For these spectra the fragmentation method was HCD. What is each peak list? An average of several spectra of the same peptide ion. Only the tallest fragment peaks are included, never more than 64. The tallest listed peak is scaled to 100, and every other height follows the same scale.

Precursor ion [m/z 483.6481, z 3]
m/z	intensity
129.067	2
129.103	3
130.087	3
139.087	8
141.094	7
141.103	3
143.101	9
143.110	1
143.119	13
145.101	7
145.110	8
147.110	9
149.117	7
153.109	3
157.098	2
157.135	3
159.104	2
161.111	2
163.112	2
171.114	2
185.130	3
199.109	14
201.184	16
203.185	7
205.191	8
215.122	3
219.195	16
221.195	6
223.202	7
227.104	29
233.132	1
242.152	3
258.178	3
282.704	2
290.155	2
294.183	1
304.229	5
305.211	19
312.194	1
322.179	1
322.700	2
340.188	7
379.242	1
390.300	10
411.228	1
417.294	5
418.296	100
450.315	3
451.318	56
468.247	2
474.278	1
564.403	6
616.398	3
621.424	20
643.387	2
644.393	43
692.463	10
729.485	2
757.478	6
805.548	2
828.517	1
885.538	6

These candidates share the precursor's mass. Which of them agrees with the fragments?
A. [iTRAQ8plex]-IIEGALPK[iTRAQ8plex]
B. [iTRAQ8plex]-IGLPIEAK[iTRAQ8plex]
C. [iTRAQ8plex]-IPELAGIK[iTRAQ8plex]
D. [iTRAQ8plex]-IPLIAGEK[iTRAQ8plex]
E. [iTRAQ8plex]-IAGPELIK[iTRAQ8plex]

Choice C, [iTRAQ8plex]-IPELAGIK[iTRAQ8plex]. Looking at matched b and y ions, we get 2 for A, 2 for B, 11 for C, 2 for D and 6 for E.

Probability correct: 0.99
Peaks accounted for: y1 (451.318), y2 (564.403), y2²⁺ (282.704), y3 (621.424), y4 (692.463), y5 (805.548), b1 (418.296), b3 (644.393), b4 (757.478), b5 (828.517), b6 (885.538), a1 (390.300), a3 (616.398), a4 (729.485), AG internal (129.067), GI-CO internal (143.119), LA-CO internal (157.135), GI internal (171.114), LA internal (185.130), PE-CO internal (199.109), PE internal (227.104), LAG internal (242.152), PEL-H2O internal (322.179), PEL internal (340.188), PELA internal (411.228), PELAG internal (468.247), tag ion (305.211)